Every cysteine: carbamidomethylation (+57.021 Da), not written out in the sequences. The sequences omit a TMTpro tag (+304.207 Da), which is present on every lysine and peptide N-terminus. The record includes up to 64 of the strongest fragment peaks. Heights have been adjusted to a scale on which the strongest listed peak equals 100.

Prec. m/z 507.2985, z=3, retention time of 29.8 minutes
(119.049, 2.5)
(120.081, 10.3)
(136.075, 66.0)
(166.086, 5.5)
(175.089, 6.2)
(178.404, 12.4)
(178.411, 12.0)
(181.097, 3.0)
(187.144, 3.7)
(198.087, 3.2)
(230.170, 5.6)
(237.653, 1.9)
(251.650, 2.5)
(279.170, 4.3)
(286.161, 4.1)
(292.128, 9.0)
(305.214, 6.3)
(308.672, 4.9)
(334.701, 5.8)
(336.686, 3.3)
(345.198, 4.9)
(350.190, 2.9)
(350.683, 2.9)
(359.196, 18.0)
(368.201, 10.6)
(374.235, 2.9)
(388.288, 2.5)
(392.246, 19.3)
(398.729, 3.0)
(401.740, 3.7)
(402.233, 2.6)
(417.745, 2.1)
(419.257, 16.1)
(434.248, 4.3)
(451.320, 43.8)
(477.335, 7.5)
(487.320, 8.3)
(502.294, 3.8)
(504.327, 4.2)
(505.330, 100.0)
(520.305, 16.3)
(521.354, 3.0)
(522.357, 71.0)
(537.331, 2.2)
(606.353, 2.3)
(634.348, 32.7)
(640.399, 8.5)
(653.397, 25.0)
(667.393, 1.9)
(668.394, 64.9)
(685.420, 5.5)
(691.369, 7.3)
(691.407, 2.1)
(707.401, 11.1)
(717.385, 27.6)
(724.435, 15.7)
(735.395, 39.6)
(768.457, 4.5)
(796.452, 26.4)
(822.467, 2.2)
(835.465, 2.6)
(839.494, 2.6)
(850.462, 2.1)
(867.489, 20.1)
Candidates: {"SLYQAMAK": "near certain"}
Elemental formula: C56[13C]14H116N12[15N]4O18S | Theoretical neutral mass: 1518.8725 Da | Precursor error: +0.7 ppm | Intensity explained: 60% | Cleavages seen: 7 of 7 | Protein's organism: Homo sapiens | Termini: one end was not made by the enzyme
Ions assigned:
- imm. Y, 136.075
- internal-YQ, 292.128
- tag ion, 305.214
- b1, 392.246
- y1, 451.320
- a2, 477.335
- b2-H2O, 487.320
- b2, 505.330
- y2, 522.357
- a3, 640.399
- y3, 653.397
- b3, 668.394
- y4, 724.435
- a4, 768.457
- b4, 796.452
- y5-NH3, 835.465
- a5, 839.494
- b5-NH3, 850.462
- b5, 867.489

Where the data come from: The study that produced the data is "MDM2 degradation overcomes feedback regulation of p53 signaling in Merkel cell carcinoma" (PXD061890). The analysed material came from Homo sapiens. Peptides were generated by digestion with trypsin. Fragmentation by HCD; spectra measured on Orbitrap Fusion Lumos.